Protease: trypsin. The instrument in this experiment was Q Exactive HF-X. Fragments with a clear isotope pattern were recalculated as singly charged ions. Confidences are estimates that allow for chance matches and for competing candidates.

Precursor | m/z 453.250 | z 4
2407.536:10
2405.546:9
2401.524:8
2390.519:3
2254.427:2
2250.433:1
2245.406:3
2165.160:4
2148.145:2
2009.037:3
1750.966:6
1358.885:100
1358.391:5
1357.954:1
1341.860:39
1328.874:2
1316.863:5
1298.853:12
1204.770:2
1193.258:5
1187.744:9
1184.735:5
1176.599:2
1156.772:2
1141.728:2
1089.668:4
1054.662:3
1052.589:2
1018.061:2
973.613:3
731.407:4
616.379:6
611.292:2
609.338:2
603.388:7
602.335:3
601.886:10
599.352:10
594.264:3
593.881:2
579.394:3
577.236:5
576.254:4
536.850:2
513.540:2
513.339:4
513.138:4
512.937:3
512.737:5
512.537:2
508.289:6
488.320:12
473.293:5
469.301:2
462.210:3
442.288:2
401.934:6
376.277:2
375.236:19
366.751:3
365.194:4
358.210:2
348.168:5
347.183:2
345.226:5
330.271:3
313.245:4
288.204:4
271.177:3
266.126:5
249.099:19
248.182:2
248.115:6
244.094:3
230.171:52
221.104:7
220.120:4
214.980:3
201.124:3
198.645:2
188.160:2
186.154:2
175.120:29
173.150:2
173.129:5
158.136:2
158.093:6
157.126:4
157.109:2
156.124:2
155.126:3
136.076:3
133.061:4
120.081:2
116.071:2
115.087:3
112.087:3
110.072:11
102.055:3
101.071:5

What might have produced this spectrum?
QHVNDQK(tmt)DQLSLR
Posterior probability: 99%

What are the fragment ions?
101.071 a1; 110.072 imm H; 112.087 imm R-17; 157.109 y1-18; 158.093 y1-17; 175.120 y1; 230.171 cleaved tag; 248.115 b2-18; 249.099 b2-17; 266.126 b2; 271.177 y2-17; 288.204 y2; 347.183 b3-18; 348.168 b3-17; 358.210 y3-17; 365.194 b3; 375.236 y3; 462.210 b4-17; 488.320 y4; 576.254 b5-18; 577.236 b5-17; 594.264 b5; 599.352 y5-17; 616.379 y5; 731.407 y6; 1176.599 b8-18